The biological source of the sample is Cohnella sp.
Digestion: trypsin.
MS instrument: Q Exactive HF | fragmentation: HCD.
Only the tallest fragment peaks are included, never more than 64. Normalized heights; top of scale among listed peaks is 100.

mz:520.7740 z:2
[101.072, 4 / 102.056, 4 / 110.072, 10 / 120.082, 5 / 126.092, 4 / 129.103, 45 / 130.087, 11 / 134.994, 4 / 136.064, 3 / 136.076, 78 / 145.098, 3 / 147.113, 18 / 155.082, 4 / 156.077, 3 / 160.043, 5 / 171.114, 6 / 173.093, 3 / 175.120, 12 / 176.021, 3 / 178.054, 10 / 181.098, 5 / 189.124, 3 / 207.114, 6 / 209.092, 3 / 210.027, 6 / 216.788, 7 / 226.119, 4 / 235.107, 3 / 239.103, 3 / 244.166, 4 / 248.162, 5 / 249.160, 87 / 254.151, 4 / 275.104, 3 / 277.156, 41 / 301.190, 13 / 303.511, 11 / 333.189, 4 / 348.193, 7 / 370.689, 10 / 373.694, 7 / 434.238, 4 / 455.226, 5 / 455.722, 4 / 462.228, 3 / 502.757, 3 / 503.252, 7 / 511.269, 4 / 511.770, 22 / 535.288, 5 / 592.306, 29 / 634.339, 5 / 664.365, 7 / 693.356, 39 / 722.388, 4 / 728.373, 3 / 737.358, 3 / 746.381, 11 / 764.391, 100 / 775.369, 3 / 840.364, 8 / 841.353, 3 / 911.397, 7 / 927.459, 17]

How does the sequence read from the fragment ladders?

Precursor m/z = 520.7740, charge = 2+, neutral mass = 1039.533 Da.

y series (read from the C-terminus; start 19.018, water plus a proton):
y1 175.120: +156.102 = R
y3 333.189: +158.069 = possibly A + S, or G + T
y4 434.238: +101.049 = T
y5 535.288: +101.050 = T
y6 592.306: +57.018 = G
y7 693.356: +101.050 = T
y8 764.391: +71.035 = A
y9 927.459: +163.068 = Y
MH+ - last y ion: 113.08 = L/I

b series, reading in from the N-terminus, initial value a proton (1.007):
b2 277.156: +276.149 = possibly L/I + Y
b3 348.193: +71.037 = A

Together the steps give LYATGTT[158.069]R, with each open stretch written as its mass. L = Leu or Ile.

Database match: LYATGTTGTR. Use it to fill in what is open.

- GT: calculated 158.069, observed 158.069
Calculated mass 1039.530 Da; observed 1039.533 Da.

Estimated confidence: 0.99
Fragment assignments: y1 = 175.120 | y3 = 333.189 | y4 = 434.238 | y5 = 535.288 | y6 = 592.306 | y7 = 693.356 | y8 = 764.391 | y9 = 927.459 | b2 = 277.156 | b3 = 348.193 | y8-H2O = 746.381 | y8-H2O 2+ = 373.694 | y9-H2O 2+ = 455.226 | y9-NH3 2+ = 455.722 | a2 = 249.160 | parent-H2O 2+ = 511.770 | int(AT-CO) = 145.098 | int(AT-H2O) = 155.082 | int(AT) = 173.093 | int(YA-CO) = 207.114 | int(YA) = 235.107 | imm. Y = 136.076